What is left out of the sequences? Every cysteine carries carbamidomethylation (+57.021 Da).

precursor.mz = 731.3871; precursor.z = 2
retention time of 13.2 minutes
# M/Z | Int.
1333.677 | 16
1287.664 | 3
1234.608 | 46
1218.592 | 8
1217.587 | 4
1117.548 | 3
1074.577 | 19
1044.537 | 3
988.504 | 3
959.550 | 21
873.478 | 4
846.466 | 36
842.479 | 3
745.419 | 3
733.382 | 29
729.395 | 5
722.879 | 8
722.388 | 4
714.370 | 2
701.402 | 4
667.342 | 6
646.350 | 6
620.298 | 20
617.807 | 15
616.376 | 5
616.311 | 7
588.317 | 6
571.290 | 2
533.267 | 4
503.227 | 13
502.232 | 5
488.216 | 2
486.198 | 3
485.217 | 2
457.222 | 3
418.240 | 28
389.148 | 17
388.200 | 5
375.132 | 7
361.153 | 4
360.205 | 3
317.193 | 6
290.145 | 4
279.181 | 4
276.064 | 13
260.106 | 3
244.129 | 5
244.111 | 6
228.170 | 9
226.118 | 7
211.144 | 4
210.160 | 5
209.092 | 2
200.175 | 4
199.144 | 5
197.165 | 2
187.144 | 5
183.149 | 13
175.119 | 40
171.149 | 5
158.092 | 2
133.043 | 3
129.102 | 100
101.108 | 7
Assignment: KVCDIILSDKDR, 99%
Mods: only the fixed ones; Formula: C61H108N18O21S; Calculated mass: 1460.7657 Da; Matched intensity: 69%; Backbone bonds with an ion: 11 of 11; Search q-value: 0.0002; Measured neutral mass: 1460.760 Da
Fragment assignments: a1 (101.108), imm. C(cam) (133.043), y1-NH3 (158.092), y1 (175.119), a2 (200.175), b2-H2O (210.160), b2-NH3 (211.144), b2 (228.170), int DK (244.129), int VC (260.106), int CD (276.064), y2 (290.145), a3 (360.205), int VCD (375.132), b3 (388.200), int CDI (389.148), y3 (418.240), b4-H2O (485.217), b4-NH3 (486.198), int VCDI (488.216), int CDII (502.232), b4 (503.227), y4 (533.267), a5 (588.317), b5 (616.311), y10²⁺ (617.807), y5 (620.298), y11²⁺ (667.342), a6 (701.402), precursor-H2O²⁺ (722.388), precursor-NH3²⁺ (722.879), b6 (729.395), y6 (733.382), b7 (842.479), y7 (846.466), y8 (959.550), b9 (1044.537), y9 (1074.577), y10-NH3 (1217.587), y10 (1234.608), b11 (1287.664), y11 (1333.677)

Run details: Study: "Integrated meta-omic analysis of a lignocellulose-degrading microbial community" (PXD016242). The sample: organism: SEM1b microbial consortium (Ruminiclostridium thermocellum, Coprothermobacter proteolyticus, Methanothermobacter thermautotrophicus and others); material: cells from culture; medium: spruce cellulose medium; time: 13 h. The proteins had been digested by trypsin. Instrument: Q Exactive; fragmentation: HCD.